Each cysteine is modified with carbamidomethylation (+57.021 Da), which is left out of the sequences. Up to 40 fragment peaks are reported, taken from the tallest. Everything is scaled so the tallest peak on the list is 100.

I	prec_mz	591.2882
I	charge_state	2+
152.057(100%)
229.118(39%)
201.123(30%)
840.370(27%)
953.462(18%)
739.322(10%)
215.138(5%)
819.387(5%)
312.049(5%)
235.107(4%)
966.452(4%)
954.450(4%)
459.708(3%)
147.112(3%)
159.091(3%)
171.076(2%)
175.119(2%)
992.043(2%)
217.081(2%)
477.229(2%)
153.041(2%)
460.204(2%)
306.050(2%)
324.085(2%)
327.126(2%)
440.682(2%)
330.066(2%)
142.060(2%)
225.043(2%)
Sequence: VEITFDNSEK - 99%
Formula: C51H80N12O20
Mass error: +0.6 ppm
Intensity explained: 50%
Cleavages seen: 6 of 9
From protein: Structural maintenance of chromosomes protein 3 (smc-3, B2FDA8)
Protein's organism: Caenorhabditis elegans
Order taken from the database: V1-E2, F5-D6, S8-E9
Peak labels: b2 = 229.118, a2 = 201.123, y7 = 840.370, y8 = 953.462, y6 = 739.322, int(IT) = 215.138, b7 = 819.387, y1 = 147.112, int(SE) = 217.081, y4 = 477.229, y4-NH3 = 460.204

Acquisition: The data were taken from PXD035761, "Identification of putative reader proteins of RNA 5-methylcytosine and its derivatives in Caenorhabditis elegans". The specimen is from Caenorhabditis elegans. Experimental condition: material: whole worm lysate, RNA bait pulldown; time: gravid adult; medium: NGM plates with E. coli HB101. Enzyme: trypsin. Run on Q Exactive. Fragment m/z values are singly charged equivalents where a charge could be assigned, and as recorded otherwise.